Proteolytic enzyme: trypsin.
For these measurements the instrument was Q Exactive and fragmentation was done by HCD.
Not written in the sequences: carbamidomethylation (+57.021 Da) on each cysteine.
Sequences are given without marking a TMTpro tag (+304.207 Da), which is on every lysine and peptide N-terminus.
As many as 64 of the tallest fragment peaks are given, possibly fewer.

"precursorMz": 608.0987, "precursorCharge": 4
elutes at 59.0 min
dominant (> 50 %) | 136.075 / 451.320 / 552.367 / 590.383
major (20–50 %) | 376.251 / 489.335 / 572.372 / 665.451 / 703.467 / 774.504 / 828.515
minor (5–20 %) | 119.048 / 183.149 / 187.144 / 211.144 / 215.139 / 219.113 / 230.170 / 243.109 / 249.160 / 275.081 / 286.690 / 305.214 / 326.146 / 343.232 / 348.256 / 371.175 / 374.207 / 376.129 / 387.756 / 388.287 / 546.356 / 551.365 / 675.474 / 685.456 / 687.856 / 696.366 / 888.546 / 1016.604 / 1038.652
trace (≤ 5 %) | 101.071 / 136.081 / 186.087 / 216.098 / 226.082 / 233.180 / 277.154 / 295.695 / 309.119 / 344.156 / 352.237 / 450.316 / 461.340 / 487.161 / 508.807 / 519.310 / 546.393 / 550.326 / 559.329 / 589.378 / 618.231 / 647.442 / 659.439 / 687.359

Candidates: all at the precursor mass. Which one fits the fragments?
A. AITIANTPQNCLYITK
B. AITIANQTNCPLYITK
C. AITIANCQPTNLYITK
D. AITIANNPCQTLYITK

B

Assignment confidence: 0.99
Ions assigned: y2 at 552.37 | b3 at 590.38 | imm Y at 136.08 | y1 at 451.32 | b3-H2O at 572.37 | b2 at 489.34 | b4 at 703.47 | b5 at 774.50 | b1 at 376.25 | y3 at 665.45 | y4 at 828.52 | int(PL-CO) at 183.15 | b6 at 888.55 | int(PL) at 211.14 | b4-H2O at 685.46 | int(CPL) at 371.18 | int(LY-CO) at 249.16 | tag ion at 305.21 | int(NQ) at 243.11 | int(IT-CO) at 187.14 | int(PLY) at 374.21 | int(NC) at 275.08 | a4 at 675.47 | b7 at 1016.60 | y6 at 1038.65 | a1 at 348.26 | int(NQT-H2O) at 326.15 | int(TNC) at 376.13 | int(IT) at 215.14 | int(NQT) at 344.16 | int(AN) at 186.09 | a2 at 461.34 | y3-H2O at 647.44 | int(TN) at 216.10 | imm Q at 101.07 | int(LY) at 277.15